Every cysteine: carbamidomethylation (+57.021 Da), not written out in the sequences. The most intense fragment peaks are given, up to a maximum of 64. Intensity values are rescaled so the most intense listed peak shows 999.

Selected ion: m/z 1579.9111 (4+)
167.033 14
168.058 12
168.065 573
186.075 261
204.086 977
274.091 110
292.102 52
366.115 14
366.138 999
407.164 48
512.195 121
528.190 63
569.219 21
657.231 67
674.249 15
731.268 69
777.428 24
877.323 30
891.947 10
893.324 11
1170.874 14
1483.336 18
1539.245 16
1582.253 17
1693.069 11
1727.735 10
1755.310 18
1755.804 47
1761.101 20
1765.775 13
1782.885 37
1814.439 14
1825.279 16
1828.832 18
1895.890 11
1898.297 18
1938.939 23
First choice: no confident match
Neutral mass: 6315.615 Da

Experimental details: Digest: trypsin. Spectra were acquired by HCD fragmentation.